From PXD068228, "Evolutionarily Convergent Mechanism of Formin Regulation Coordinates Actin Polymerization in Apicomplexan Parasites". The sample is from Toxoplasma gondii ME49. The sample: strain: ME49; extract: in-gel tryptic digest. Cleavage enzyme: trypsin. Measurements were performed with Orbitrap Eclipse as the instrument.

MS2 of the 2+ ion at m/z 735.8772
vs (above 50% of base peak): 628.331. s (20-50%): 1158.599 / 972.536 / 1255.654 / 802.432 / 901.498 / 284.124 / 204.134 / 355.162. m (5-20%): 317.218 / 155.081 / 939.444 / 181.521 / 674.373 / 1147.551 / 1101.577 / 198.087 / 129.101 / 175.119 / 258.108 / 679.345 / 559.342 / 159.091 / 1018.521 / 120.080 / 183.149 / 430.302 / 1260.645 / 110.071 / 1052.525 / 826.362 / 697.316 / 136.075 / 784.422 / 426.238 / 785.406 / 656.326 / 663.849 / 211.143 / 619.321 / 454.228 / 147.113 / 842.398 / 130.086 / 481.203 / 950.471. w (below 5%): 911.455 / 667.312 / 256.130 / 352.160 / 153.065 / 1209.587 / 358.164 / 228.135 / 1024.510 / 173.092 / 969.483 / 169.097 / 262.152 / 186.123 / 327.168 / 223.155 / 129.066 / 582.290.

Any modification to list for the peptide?
No, there is none to report.

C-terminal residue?
K (lysine).

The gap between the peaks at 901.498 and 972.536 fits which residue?
With a residue mass of 71.037, alanine (A) matches the gap of 71.038.

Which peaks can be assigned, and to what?
m/z 147.11: y1
m/z 204.13: y2
m/z 317.22: y3
m/z 430.30: y4
m/z 559.34: y5
m/z 674.37: y6
m/z 802.43: y7
m/z 901.50: y8
m/z 972.54: y9
m/z 1101.58: y10
m/z 1158.60: y11
m/z 1255.65: y12
m/z 628.33: y12++
m/z 663.85: y13++
m/z 129.10: y1-H2O
m/z 130.09: y1-NH3
m/z 186.12: y2-H2O
m/z 784.42: y7-H2O
m/z 785.41: y7-NH3
m/z 619.32: y12-H2O++
m/z 198.09: b3-H2O
m/z 352.16: b5-H2O
m/z 481.20: b6-H2O
m/z 155.08: internal-PG
m/z 169.10: internal-AP
m/z 228.14: internal-VQ
m/z 256.13: internal-SAP
m/z 258.11: internal-GEA
m/z 284.12: internal-PGE
m/z 355.16: internal-APGE
m/z 358.16: internal-DEL
m/z 454.23: internal-PGEAV
m/z 582.29: internal-PGEAVQ

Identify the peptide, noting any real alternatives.
GSAPGEAVQDELLGK
Assignment confidence: high
Alternatives: nothing close

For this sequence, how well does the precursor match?
Computed m/z 735.8754, giving +2.5 ppm error.

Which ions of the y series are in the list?
y1, y2, y3, y4, y5, y6, y7, y8, y9, y10, y11, y12 and y13.

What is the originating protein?
SANT domain-containing protein (TGME49_237520, S8GDT4), residues 99 to 113.

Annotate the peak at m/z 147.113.
mz=147.113; ion=y1; description=the last residue (K), charge 1+